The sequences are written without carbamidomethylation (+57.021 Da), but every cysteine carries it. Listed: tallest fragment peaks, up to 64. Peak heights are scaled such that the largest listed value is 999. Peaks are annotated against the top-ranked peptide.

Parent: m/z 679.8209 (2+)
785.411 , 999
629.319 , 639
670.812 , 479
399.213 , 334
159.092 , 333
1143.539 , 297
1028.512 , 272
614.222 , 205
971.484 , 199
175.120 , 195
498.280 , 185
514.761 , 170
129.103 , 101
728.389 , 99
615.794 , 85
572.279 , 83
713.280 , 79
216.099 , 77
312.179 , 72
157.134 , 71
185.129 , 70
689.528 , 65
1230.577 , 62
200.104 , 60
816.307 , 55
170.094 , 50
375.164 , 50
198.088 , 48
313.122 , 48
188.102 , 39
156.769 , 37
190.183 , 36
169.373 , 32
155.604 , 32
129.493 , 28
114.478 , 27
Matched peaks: 175.120 -> y1 +R, 312.179 -> y2 +H, 399.213 -> y3 +S, 498.280 -> y4 +V, 629.319 -> y5 +M, 728.389 -> y6 +V, 785.411 -> y7 +G, 971.484 -> y8 +W, 1028.512 -> y9 +G, 514.761 -> y9++, 1143.539 -> y10 +N(+0.98), 572.279 -> y10++, 1230.577 -> y11 +S, 615.794 -> y11++, 216.099 -> b2 +QS, 198.088 -> b2-H2O, 614.222 -> b6-NH3, 188.102 -> a2, 670.812 -> precursor-H2O++, 159.092 -> W immonium
Putative peptide: QSN(+0.98)GWGVMVSHR
Certainty: 99%
Formula: C57H87N19O18S
Calculated mass: 1357.6197 Da
Explained intensity: 85%
Bonds covered: 11 of 11
Species: Homo sapiens

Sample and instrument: The sample derives from Homo sapiens. The fragmentation method was HCD.